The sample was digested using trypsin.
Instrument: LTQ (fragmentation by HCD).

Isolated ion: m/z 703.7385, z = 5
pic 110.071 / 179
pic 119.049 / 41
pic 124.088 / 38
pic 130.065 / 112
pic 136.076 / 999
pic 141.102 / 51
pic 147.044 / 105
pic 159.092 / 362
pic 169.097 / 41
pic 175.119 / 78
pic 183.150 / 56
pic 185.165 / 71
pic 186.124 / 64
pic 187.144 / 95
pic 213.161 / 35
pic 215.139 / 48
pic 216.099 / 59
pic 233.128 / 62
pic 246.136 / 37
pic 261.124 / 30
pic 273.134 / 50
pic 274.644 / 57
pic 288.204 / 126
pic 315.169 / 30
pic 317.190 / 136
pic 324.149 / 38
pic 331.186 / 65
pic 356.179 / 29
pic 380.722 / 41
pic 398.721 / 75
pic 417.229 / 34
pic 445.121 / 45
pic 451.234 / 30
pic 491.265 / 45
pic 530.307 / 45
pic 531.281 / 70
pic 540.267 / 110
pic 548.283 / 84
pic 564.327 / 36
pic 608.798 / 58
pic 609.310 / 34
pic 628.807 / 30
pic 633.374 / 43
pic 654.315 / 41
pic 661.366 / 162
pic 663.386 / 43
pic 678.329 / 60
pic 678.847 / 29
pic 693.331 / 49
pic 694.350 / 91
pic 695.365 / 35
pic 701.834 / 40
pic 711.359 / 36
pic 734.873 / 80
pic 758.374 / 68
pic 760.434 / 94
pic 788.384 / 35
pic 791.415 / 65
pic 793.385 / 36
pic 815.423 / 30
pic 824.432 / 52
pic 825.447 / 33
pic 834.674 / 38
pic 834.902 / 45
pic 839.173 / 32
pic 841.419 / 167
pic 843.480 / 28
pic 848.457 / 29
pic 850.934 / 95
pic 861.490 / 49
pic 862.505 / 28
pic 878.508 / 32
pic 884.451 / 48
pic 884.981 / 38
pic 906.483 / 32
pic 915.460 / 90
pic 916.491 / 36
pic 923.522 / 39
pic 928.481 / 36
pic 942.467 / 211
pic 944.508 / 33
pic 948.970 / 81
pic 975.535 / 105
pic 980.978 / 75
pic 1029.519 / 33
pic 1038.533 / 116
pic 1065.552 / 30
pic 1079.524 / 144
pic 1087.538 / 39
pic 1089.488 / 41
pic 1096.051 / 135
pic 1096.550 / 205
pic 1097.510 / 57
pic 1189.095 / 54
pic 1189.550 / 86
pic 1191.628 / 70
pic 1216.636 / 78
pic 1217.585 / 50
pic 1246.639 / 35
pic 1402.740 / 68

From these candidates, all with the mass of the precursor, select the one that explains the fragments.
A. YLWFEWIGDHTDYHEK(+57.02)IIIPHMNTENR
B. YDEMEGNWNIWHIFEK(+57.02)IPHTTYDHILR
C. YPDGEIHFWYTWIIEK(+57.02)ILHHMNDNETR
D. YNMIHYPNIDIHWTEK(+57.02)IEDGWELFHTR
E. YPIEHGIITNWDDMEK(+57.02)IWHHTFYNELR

E

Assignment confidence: high, 90%
Fragment matches:
175.119 y1
288.204 y2
531.281 y4
694.350 y5
841.419 y6
942.467 y7
1079.524 y8
540.267 y8++
608.798 y9++
701.834 y10++
758.374 y11++
850.934 y12++
915.460 y13++
980.978 y14++
654.315 y14+++
261.124 b2
693.331 y10-NH3++
233.128 a2
187.144 internal IT-CO
215.139 internal IT
216.099 internal TN
110.071 immonium H
136.076 immonium Y
159.092 immonium W